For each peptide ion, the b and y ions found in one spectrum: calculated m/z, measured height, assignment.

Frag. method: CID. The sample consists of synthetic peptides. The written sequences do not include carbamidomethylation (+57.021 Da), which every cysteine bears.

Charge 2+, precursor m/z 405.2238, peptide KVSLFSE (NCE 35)
-----
mass=148.060, height=21 "y1+"
mass=228.171, height=11 "b2+"
mass=235.092, height=73 "y2+"
mass=315.203, height=9 "b3+"
mass=331.697, height=5 "b6++"
mass=382.161, height=30 "y3+"
mass=428.287, height=30 "b4+"
mass=495.245, height=9 "y4+"
mass=575.355, height=100 "b5+"
mass=582.277, height=20 "y5+"
mass=662.387, height=55 "b6+"
mass=681.345, height=3 "y6+"
-----

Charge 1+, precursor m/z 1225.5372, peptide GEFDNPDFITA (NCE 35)
-----
mass=563.210, height=1 "b5+"
mass=663.335, height=14 "y6+"
mass=775.289, height=4 "b7+"
mass=777.378, height=3 "y7+"
mass=922.358, height=19 "b8+"
mass=1035.442, height=100 "b9+"
mass=1039.473, height=2 "y9+"
mass=1136.490, height=33 "b10+"
-----

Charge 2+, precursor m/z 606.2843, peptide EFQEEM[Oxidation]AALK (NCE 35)
-----
mass=260.197, height=39 "y2+"
mass=275.157, height=2 "y5++"
mass=277.118, height=7 "b2+"
mass=331.234, height=21 "y3+"
mass=402.271, height=33 "y4+"
mass=404.199, height=3 "y7++"
mass=405.177, height=6 "b3+"
mass=468.229, height=69 "y8++"
mass=534.219, height=6 "b4+"
mass=541.763, height=6 "y9++"
mass=549.307, height=50 "y5+"
mass=663.262, height=3 "b5+"
mass=678.349, height=76 "y6+"
mass=807.392, height=100 "y7+"
mass=810.297, height=3 "b6+"
mass=881.335, height=3 "b7+"
mass=935.450, height=54 "y8+"
mass=952.372, height=8 "b8+"
mass=1065.456, height=15 "b9+"
-----

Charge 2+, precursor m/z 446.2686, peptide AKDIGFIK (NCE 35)
-----
mass=147.113, height=5 "y1+"
mass=200.139, height=15 "b2+"
mass=260.197, height=4 "y2+"
mass=315.166, height=9 "b3+"
mass=346.703, height=1 "y6++"
mass=407.265, height=2 "y3+"
mass=410.750, height=29 "y7++"
mass=428.250, height=18 "b4+"
mass=464.287, height=14 "y4+"
mass=577.371, height=22 "y5+"
mass=632.340, height=26 "b6+"
mass=692.398, height=100 "y6+"
mass=745.424, height=10 "b7+"
-----

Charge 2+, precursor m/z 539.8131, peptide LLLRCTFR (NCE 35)
-----
mass=175.119, height=37 "y1+"
mass=227.175, height=26 "b2+"
mass=248.684, height=5 "b4++"
mass=322.187, height=14 "y2+"
mass=340.259, height=5 "b3+"
mass=370.187, height=8 "y5++"
mass=379.223, height=3 "b6++"
mass=423.235, height=14 "y3+"
mass=426.729, height=18 "y6++"
mass=452.757, height=2 "b7++"
mass=483.271, height=18 "y7++"
mass=496.361, height=28 "b4+"
mass=583.266, height=63 "y4+"
mass=656.391, height=6 "b5+"
mass=739.367, height=8 "y5+"
mass=757.439, height=28 "b6+"
mass=852.451, height=5 "y6+"
mass=904.507, height=100 "b7+"
-----

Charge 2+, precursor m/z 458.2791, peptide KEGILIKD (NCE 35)
-----
mass=244.658, height=5 "y4++"
mass=258.145, height=5 "b2+"
mass=262.140, height=31 "y2+"
mass=375.224, height=11 "y3+"
mass=391.760, height=7 "b7++"
mass=428.250, height=8 "b4+"
mass=488.308, height=10 "y4+"
mass=541.334, height=15 "b5+"
mass=601.392, height=1 "y5+"
mass=654.419, height=100 "b6+"
mass=658.413, height=23 "y6+"
mass=782.513, height=7 "b7+"
mass=787.456, height=37 "y7+"
-----

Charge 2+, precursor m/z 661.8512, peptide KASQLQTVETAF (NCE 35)
-----
mass=237.123, height=7 "y2+"
mass=338.171, height=7 "y3+"
mass=415.230, height=4 "b4+"
mass=467.214, height=19 "y4+"
mass=493.269, height=2 "b9++"
mass=528.314, height=28 "b5+"
mass=543.793, height=30 "b10++"
mass=566.282, height=6 "y5+"
mass=579.312, height=100 "b11++"
mass=757.420, height=9 "b7+"
mass=795.388, height=7 "y7+"
mass=856.489, height=48 "b8+"
mass=908.472, height=4 "y8+"
mass=985.531, height=28 "b9+"
mass=1086.579, height=20 "b10+"
mass=1157.616, height=9 "b11+"
-----

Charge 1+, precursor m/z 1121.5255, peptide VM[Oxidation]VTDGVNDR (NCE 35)
-----
mass=560.279, height=100 "y5+"
mass=562.254, height=1 "b5+"
mass=675.306, height=2 "y6+"
mass=718.344, height=3 "b7+"
mass=875.422, height=5 "y8+"
mass=947.414, height=3 "b9+"
-----

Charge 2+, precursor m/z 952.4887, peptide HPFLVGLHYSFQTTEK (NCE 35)
-----
mass=594.340, height=6 "b5+"
mass=705.357, height=6 "y12++"
mass=753.378, height=6 "y6+"
mass=764.445, height=17 "b7+"
mass=835.433, height=100 "y14++"
mass=840.410, height=11 "y7+"
mass=879.436, height=28 "b15++"
mass=883.959, height=56 "y15++"
mass=901.504, height=6 "b8+"
mass=1003.473, height=17 "y8+"
mass=1140.532, height=28 "y9+"
mass=1310.638, height=22 "y11+"
mass=1409.706, height=11 "y12+"
mass=1522.790, height=28 "y13+"
mass=1669.858, height=44 "y14+"
-----

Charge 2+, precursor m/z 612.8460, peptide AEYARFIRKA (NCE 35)
-----
mass=201.087, height=2 "b2+"
mass=218.150, height=2 "y2+"
mass=364.150, height=2 "b3+"
mass=374.251, height=3 "y3+"
mass=395.756, height=2 "y6++"
mass=426.224, height=5 "b7++"
mass=431.275, height=1 "y7++"
mass=435.187, height=2 "b4+"
mass=487.335, height=3 "y4+"
mass=504.275, height=28 "b8++"
mass=512.806, height=76 "y8++"
mass=568.322, height=100 "b9++"
mass=577.327, height=32 "y9++"
mass=591.289, height=9 "b5+"
mass=634.404, height=9 "y5+"
mass=738.357, height=2 "b6+"
mass=790.505, height=3 "y6+"
mass=851.441, height=5 "b7+"
mass=1007.542, height=4 "b8+"
-----

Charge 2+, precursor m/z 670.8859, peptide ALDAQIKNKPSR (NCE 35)
-----
mass=262.151, height=1 "y2+"
mass=300.155, height=13 "b3+"
mass=359.204, height=35 "y3+"
mass=365.222, height=2 "y6++"
mass=370.719, height=2 "b7++"
mass=371.193, height=10 "b4+"
mass=421.764, height=5 "y7++"
mass=485.793, height=4 "y8++"
mass=487.299, height=25 "y4+"
mass=499.251, height=17 "b5+"
mass=521.312, height=100 "y9++"
mass=540.314, height=2 "b10++"
mass=578.825, height=43 "y10++"
mass=583.830, height=2 "b11++"
mass=601.342, height=54 "y5+"
mass=612.335, height=17 "b6+"
mass=635.367, height=10 "y11++"
mass=729.437, height=69 "y6+"
mass=740.430, height=3 "b7+"
mass=842.521, height=45 "y7+"
mass=854.473, height=10 "b8+"
mass=970.579, height=16 "y8+"
mass=982.568, height=16 "b9+"
mass=1041.616, height=5 "y9+"
mass=1156.643, height=8 "y10+"
mass=1166.653, height=3 "b11+"
-----

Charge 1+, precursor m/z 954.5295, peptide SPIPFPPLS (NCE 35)
-----
mass=298.176, height=1 "b3+"
mass=316.187, height=2 "y3+"
mass=395.229, height=4 "b4+"
mass=413.239, height=100 "y4+"
mass=542.297, height=5 "b5+"
mass=560.308, height=2 "y5+"
mass=639.350, height=5 "b6+"
mass=657.361, height=58 "y6+"
mass=770.445, height=14 "y7+"
mass=849.487, height=17 "b8+"
-----

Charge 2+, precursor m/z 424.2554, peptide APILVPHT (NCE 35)
-----
mass=169.097, height=19 "b2+"
mass=227.126, height=10 "y4++"
mass=257.124, height=8 "y2+"
mass=282.181, height=27 "b3+"
mass=283.668, height=5 "y5++"
mass=340.211, height=25 "y6++"
mass=354.177, height=32 "y3+"
mass=364.726, height=32 "b7++"
mass=388.737, height=100 "y7++"
mass=395.265, height=36 "b4+"
mass=453.246, height=49 "y4+"
mass=494.334, height=19 "b5+"
mass=566.330, height=61 "y5+"
mass=591.386, height=3 "b6+"
mass=679.414, height=47 "y6+"
mass=776.466, height=3 "y7+"
-----